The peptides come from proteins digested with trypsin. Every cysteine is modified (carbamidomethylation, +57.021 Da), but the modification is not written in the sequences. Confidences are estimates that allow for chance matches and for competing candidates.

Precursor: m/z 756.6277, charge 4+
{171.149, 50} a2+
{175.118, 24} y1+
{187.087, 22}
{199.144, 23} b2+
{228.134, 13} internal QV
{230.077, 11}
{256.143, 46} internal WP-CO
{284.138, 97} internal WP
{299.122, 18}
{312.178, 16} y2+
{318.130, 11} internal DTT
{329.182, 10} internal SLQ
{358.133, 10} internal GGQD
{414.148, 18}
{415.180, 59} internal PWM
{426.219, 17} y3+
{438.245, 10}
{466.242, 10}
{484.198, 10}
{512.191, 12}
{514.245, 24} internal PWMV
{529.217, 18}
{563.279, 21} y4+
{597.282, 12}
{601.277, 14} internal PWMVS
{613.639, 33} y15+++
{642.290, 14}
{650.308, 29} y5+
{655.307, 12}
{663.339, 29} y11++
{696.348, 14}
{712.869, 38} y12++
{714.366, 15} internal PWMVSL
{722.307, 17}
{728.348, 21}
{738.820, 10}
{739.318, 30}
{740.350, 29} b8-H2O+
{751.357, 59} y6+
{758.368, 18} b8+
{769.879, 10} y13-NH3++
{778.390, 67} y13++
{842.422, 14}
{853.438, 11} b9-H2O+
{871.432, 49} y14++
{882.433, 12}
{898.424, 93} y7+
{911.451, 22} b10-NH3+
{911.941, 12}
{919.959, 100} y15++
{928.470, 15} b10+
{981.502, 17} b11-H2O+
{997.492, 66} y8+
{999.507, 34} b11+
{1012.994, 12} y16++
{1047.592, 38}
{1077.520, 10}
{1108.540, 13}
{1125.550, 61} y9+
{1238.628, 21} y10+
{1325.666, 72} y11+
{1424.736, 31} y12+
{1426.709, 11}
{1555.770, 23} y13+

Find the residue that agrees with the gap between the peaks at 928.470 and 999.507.
With a residue mass of 71.037, alanine (A) matches the gap of 71.037.

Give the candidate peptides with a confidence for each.
#1 VVGGQDTTIGAWPWMVSLQVFTSHNHR (confidence 0.99)

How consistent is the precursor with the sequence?
theoretical_mz=756.6291; error=-1.8 ppm.

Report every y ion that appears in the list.
y1, y2, y3, y4, y5, y6, y7, y8, y9, y10, y11, y12, y13, y14, y15 and y16.

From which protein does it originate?
Acrosin (ACR, M3XRX2, Mustela putorius), residues 43 to 69.